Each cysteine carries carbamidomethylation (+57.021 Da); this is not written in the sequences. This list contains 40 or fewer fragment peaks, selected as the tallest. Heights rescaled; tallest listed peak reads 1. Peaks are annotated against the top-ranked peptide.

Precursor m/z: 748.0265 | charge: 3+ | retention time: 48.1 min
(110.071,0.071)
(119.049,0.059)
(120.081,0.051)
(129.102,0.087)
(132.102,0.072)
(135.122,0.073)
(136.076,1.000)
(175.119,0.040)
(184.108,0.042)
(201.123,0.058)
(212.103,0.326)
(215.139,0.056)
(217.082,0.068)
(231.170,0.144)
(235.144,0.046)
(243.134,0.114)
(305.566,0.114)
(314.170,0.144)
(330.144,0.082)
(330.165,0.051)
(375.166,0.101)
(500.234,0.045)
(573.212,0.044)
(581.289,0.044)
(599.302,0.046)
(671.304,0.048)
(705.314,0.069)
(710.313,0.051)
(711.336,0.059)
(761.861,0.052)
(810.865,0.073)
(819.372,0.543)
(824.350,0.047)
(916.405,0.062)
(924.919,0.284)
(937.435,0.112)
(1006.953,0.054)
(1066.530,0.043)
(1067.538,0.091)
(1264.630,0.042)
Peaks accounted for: 132.102 [y1 +L], 231.170 [y2 +V], 217.082 [b2 +TD], 330.165 [b3 +L], 710.313 [b6 +NHE], 824.350 [b7 +N], 937.435 [b8 +L], 705.314 [b13(2+)], 761.861 [b14(2+) +L], 819.372 [b15(2+) +D], 924.919 [b17(2+) +PN], 581.289 [b11-H2O(2+)], 810.865 [b15-NH3(2+)], 916.405 [b17-NH3(2+)], 184.108 [int PN-CO], 212.103 [int PN], 375.166 [int PNY], 110.071 [immonium H], 136.076 [immonium Y]
Peptide call: TDLNHENLKGGDDLDPNYVL
Reliability: 99%
Mods: none
Formula: C96H148N26O36
Calculated mass: 2241.0550 Da
Precursor error: +1.2 ppm
Backbone bonds with an ion: 11 of 19
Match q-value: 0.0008
From protein: Creatine kinase M-type (Ckm, P07310)
Taxon: Mus musculus
Cleavage: one end was not made by the enzyme

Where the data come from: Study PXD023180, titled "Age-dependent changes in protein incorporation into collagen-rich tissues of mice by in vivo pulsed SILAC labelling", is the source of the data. Taxon: Mus musculus. Experimental condition: treatment: pulsed SILAC heavy lysine diet. Peptides were produced with trypsin as the protease. Tandem mass spectra were obtained by HCD.